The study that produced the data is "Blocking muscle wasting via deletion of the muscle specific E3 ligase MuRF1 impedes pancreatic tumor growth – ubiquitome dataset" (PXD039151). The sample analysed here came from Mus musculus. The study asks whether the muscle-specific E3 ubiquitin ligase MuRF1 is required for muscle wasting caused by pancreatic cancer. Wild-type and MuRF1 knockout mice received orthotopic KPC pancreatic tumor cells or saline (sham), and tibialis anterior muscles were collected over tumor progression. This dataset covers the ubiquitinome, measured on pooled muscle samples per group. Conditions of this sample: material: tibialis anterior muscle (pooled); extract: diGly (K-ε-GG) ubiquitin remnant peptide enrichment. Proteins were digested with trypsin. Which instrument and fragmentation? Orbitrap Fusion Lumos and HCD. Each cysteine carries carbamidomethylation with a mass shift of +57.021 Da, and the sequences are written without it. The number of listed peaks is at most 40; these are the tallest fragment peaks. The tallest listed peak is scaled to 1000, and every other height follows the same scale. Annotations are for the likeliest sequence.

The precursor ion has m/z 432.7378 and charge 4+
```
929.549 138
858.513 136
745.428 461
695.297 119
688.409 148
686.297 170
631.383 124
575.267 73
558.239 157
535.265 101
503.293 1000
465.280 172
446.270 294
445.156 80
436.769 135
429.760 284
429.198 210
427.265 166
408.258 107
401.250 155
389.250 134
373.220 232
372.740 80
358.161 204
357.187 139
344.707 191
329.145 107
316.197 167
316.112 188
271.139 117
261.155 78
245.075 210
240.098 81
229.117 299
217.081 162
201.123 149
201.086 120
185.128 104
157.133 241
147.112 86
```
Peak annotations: 147.112: y1+ | 389.250: y2+ | 446.270: y3+ | 503.293: y4+ | 745.428: y5+ | 373.220: y5++ | 858.513: y6+ | 429.760: y6++ | 929.549: y7+ | 465.280: y7++ | 229.117: b2+ | 358.161: b3+ | 429.198: b4+ | 558.239: b5+ | 686.297: b6+ | 201.123: a2+ | 157.133: internal-LA-CO | 185.128: internal-LA | 201.086: internal-EA | 217.081: internal-DE-CO | 245.075: internal-DE | 316.112: internal-DEA | 329.145: internal-AEQ | 357.187: internal-K(+114.04)GG | 427.265: internal-ALK(+114.04) | 445.156: internal-DEAE
Peptide candidates:
1) LDEAEQLALK(+114.04)GGK(+114.04)K: toss-up
2) LDEAEQIALK(+114.04)GGK(+114.04)K: toss-up
I/L variants: identical fragment masses.
Neutral mass: 1726.922 Da